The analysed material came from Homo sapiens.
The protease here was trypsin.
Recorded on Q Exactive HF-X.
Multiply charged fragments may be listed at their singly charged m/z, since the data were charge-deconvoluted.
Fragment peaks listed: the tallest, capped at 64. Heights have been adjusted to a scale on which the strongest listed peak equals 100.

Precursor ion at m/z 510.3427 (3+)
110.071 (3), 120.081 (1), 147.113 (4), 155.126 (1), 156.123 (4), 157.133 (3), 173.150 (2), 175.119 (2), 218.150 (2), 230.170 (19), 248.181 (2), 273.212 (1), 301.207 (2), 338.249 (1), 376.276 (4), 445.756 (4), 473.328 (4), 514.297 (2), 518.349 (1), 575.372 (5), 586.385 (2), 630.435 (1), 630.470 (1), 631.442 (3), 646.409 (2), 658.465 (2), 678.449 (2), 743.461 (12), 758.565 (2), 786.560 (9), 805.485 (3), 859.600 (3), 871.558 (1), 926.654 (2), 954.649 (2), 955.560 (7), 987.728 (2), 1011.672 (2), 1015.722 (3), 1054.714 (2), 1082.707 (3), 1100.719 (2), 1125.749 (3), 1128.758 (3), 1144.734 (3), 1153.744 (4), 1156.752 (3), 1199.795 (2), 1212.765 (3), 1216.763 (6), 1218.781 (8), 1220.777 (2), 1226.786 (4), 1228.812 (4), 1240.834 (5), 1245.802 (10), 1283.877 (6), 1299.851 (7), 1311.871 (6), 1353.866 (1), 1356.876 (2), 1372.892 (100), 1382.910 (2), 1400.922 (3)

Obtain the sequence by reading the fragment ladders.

The uncharged mass of the precursor at m/z 510.3427 (3+) is 1528.006 Da.

y ions: C-terminus first, starting mass water plus a proton (19.018):
y1 376.276: +357.258 = K(+229.16)
y3 518.349: +142.073 = a gap consistent with A + A
y4 575.372: +57.023 = G
y5 646.409: +71.037 = A
y6 743.461: +97.052 = P
y7 1100.719: +357.258 = K(+229.16)
MH+ - last y ion: 428.29 = tentatively A + K(+229.16), order unknown

Beginning at a proton (1.007), read the b ions from the N-terminus:
b 786.560: +785.553 = an unresolved gap
b 954.649: +168.089 = tentatively A + P, order unknown
b 1011.672: +57.023 = G
b 1082.707: +71.035 = A
b 1153.744: +71.037 = A
Whole peptide (MH+, less water) minus the last b ion: 357.26 = K(+229.16)

What the steps support is {428.29}K(+229.16)PAGAAK(+229.16); they leave the rest open.

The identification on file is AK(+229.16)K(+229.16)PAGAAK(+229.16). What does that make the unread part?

428.29 Da is AK(+229.16), whose residues add up to 428.295.
Calculated mass 1528.007 Da; observed 1528.006 Da.

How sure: near certain, 99%
Assignments: 230.170: intact tag, 743.461: y6, 786.560: b3, 575.372: y4, 1153.744: b8, 376.276: y1, 1082.707: b7, 1125.749: a8, 758.565: a3, 926.654: a5, 954.649: b5, 1100.719: y7, 1054.714: a7, 1011.672: b6, 646.409: y5, 518.349: y3